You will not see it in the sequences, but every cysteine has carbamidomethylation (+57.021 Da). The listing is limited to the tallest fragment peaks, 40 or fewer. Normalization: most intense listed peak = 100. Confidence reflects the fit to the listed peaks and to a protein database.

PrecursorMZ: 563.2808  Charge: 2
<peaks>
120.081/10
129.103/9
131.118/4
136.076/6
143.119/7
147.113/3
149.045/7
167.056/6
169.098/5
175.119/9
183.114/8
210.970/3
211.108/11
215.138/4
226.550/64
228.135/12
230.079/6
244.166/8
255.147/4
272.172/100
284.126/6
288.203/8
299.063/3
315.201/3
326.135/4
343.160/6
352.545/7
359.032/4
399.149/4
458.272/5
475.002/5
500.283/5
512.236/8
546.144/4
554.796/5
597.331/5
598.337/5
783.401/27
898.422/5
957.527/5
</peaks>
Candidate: LNDPADIDPR (99%)
PTMs: none; Precursor error: +0.8 ppm; Bonds covered: 5 of 9
Labelled peaks:
y1	175.12
y2	272.17
y4	500.28
y7	783.40
y8	898.42
b2	228.14
b3	343.16
y2-NH3	255.15
b2-NH3	211.11
b3-NH3	326.14
PA internal	169.10
ND internal	230.08
DPA internal	284.13
DPAD internal	399.15
PADID internal	512.24

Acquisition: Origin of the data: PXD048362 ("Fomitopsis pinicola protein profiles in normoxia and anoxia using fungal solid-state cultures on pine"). The sample originates from Fomitopsis pinicola. Enzymatic digestion was performed using trypsin. The experiment used Orbitrap Exploris 480 as its mass spectrometer.